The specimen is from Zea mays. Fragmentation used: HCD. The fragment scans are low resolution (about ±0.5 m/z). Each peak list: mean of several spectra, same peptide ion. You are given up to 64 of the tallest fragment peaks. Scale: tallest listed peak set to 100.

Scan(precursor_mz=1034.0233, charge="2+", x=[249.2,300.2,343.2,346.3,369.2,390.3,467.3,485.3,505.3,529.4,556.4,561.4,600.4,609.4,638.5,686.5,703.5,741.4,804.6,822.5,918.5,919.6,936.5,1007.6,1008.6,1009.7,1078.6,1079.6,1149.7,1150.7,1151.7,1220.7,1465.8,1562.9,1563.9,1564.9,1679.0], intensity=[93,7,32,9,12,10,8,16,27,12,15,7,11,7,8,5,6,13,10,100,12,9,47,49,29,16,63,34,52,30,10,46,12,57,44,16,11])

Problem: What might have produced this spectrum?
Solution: YLLDPSSAAAAANPSQYLSK
Confidence in the match: 99%

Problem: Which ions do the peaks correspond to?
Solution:
- a2, 249.2
- b3, 390.3
- b4, 505.3
- y5, 638.5
- y7-H2O, 804.6
- y7, 822.5
- b9, 918.5
- y8, 936.5
- y9, 1007.6
- y9 13C, 1008.6
- y10, 1078.6
- y10 13C, 1079.6
- y11, 1149.7
- y11 13C, 1150.7
- y12, 1220.7
- y15, 1465.8
- y16, 1562.9
- y16 13C, 1563.9

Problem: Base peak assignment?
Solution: m/z 822.5 is assigned as y7, that is, the last 7 residues (PSQYLSK), charge 1+.

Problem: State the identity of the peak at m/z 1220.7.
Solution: Identity of m/z 1220.7: y12 - the last 12 residues (AAAANPSQYLSK), charge 1+.